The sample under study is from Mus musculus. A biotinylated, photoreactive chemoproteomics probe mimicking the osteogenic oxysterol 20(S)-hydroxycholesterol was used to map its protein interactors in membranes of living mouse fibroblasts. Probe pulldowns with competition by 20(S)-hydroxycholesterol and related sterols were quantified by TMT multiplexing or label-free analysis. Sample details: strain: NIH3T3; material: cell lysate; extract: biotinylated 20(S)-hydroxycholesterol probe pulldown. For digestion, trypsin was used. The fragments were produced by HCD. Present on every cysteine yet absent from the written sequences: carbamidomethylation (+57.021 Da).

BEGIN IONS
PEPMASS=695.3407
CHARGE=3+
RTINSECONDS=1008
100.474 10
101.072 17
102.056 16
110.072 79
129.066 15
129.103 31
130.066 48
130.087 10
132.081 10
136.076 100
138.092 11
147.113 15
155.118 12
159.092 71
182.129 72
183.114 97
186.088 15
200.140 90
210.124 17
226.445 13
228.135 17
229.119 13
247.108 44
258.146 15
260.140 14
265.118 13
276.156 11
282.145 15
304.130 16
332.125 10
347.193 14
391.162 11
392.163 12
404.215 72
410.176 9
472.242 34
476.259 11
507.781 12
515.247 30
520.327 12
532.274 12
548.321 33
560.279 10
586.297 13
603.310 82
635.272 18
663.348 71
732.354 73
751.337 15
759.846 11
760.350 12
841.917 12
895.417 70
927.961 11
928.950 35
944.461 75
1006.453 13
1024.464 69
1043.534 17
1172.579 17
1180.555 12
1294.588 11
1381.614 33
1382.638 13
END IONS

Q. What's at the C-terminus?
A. Lysine, i.e. K.

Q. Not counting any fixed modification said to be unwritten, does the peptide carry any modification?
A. Nope.

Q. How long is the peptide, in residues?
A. 20 residues.

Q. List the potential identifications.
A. QVAGPLHSNGVEYEAQGAEK - high, 99%

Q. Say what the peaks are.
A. 147.11 y_1; 276.16 y_2; 347.19 y_3; 404.22 y_4; 532.27 y_5; 603.31 y_6; 732.35 y_7; 895.42 y_8; 1024.46 y_9; 1180.56 y_11; 1294.59 y_12; 759.85 y_14++; 928.95 y_18++; 228.14 b_2; 129.10 y_1-H2O; 130.09 y_1-NH3; 258.15 y_2-H2O; 515.25 y_5-NH3; 1006.45 y_9-H2O; 751.34 y_14-NH3++; 210.12 b_2-H2O; 282.15 b_3-NH3; 548.32 b_6-H2O; 944.46 b_10-NH3; 472.24 b_10-H2O++; 1043.53 b_11-NH3; 1172.58 b_12-NH3; 586.30 b_12-H2O++; 101.07 a_1; 200.14 a_2; 129.07 internal-AG; 186.09 internal-QG; 229.12 internal-VE; 102.06 imm(E); 110.07 imm(H); 136.08 imm(Y); 760.35 y_14++ iso1